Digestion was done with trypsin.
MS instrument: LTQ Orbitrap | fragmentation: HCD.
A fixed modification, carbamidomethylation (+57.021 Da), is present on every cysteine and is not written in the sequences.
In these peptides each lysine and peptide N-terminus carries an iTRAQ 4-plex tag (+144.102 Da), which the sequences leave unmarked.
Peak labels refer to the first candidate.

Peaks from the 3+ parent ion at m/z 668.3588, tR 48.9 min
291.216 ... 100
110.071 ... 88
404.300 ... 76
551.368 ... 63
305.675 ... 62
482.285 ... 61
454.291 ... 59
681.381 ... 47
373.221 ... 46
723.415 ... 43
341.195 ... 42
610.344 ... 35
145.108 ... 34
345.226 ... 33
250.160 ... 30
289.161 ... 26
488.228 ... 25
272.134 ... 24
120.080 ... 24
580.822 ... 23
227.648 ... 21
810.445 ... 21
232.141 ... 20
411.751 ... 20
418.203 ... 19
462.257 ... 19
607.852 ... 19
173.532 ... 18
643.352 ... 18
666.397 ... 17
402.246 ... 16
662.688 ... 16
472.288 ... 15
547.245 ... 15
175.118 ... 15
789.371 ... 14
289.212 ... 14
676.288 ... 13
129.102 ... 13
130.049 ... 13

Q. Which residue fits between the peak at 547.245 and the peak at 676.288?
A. Delta = 129.043; match: glutamate (E) (residue mass 129.043).

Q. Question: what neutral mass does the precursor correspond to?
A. 2002.055 Da, obtained as 3 × (m/z − 1.00728).

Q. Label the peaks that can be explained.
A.
  175.118 y1
  289.161 y2
  418.203 y3
  547.245 y4
  676.288 y5
  789.371 y6
  580.822 y8 2+
  373.221 b2
  472.288 b3
  643.352 b5
  607.852 b9 2+
  272.134 y2-NH3
  345.226 a2
  662.688 p-NH3 3+
  145.108 intact tag

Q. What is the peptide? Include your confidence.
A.
* LDVGNAEVKLEEENR (prob. 0.99)

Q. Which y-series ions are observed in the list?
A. y1, y2, y3, y4, y5, y6 and y8.